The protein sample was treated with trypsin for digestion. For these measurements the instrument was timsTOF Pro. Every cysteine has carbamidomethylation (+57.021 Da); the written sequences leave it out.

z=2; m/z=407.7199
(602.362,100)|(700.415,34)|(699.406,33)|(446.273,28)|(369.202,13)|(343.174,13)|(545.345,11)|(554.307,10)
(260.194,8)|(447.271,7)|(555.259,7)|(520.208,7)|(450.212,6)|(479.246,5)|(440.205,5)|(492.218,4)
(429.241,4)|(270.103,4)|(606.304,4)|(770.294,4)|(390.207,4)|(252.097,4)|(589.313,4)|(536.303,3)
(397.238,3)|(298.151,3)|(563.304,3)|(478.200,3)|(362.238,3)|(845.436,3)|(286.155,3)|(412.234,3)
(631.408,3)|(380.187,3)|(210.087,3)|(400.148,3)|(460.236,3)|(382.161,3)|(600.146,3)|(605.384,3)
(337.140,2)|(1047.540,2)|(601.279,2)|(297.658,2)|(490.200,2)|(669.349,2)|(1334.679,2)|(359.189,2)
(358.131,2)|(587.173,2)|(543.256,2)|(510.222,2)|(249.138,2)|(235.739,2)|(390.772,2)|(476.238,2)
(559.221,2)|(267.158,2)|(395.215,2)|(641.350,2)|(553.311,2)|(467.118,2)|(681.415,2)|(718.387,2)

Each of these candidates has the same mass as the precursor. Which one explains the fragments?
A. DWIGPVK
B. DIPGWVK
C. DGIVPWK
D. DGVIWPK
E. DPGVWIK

E
For the b and y ions, the match counts are 1 for A, 1 for B, 1 for C, 1 for D and 6 for E.

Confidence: very strong
Fragment matches:
mz,ion
252.10,b(3)-H2O
260.19,y(2)
270.10,b(3)
286.16,int. VW
343.17,int. GVW
429.24,y(3)-NH3
446.27,y(3)
545.35,y(4)
553.31,int. PGVWI
555.26,b(5)
602.36,y(5)
699.41,y(6)